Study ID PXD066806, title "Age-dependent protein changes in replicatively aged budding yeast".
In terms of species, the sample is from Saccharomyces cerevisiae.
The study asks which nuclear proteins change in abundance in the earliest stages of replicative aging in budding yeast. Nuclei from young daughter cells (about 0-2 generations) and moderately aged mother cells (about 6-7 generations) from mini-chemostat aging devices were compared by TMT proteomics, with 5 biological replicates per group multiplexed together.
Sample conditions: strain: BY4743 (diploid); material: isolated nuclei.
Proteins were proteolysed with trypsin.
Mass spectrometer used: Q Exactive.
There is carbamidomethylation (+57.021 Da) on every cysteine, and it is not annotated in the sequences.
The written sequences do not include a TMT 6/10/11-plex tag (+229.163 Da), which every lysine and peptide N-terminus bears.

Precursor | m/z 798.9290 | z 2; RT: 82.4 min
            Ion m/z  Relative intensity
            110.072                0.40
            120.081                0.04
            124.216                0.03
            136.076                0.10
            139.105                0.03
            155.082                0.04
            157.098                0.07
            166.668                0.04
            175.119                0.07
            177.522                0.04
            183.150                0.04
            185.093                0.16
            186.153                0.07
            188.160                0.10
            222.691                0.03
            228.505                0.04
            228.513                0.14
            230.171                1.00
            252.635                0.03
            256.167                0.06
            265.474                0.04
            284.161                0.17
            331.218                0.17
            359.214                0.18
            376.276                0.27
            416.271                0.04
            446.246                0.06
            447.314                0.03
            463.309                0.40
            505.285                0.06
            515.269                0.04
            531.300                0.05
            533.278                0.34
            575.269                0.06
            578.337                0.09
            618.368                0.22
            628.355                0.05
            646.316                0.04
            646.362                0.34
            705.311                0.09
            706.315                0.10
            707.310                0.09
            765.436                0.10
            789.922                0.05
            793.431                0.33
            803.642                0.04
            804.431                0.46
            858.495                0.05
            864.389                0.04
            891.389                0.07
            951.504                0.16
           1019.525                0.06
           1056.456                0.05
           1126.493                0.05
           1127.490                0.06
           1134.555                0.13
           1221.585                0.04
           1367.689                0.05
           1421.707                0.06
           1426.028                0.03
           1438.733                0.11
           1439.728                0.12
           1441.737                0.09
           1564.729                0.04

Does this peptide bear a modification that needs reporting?
No, nothing to report.

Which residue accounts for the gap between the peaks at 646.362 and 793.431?
A difference of 147.069 is observed; it matches phenylalanine (F), residue mass 147.068.

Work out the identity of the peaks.
376.276 is y1+, 463.309 is y2+, 578.337 is y3+, 804.431 is y5+, 951.504 is y6+, 359.214 is b1+, 446.246 is b2+, 533.278 is b3+, 646.362 is b4+, 793.431 is b5+, 1019.525 is b7+, 1134.555 is b8+, 1221.585 is b9+, 515.269 is b3-H2O+, 628.355 is b4-H2O+, 331.218 is a1+, 505.285 is a3+, 618.368 is a4+, 765.436 is a5+, 789.922 is parent-H2O++, 120.081 is imm(F), 230.171 is intact tag

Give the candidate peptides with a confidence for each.
  ESSLFPEDSK (99%)

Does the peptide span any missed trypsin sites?
It has none.

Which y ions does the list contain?
y1, y2, y3, y5 and y6.